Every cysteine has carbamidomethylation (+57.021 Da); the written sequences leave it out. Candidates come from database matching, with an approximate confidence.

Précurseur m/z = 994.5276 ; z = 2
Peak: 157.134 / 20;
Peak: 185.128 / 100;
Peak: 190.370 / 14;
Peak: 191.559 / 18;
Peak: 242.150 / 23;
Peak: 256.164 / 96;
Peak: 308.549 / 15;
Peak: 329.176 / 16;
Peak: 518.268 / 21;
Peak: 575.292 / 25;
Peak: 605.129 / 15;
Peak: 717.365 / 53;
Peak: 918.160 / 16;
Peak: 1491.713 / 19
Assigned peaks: 518.27 y4 | 575.29 y5 | 717.37 y7 | 185.13 b2 | 256.16 b3 | 157.13 a2 | 242.15 int(LQ)
Best candidate: IAALQSFADQLIAAGHYAK
Certainty: probable, 90%
Mods: none
Monoisotopic mass: 1987.0527 Da
Matched intensity: 75%
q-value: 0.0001
Protein: Spectrin alpha, non-erythrocytic 1 (SPTAN1, A0ABI8AFI9)
Position in protein: 1501-1519
Neutral mass: 1987.041 Da

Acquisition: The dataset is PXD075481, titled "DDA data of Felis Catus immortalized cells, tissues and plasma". The sample derives from Felis catus. Experimental condition: material: brain tissue; health: healthy. Proteins were proteolysed with trypsin. The mass spectrometer used was Q Exactive HF, with HCD as the fragmentation method.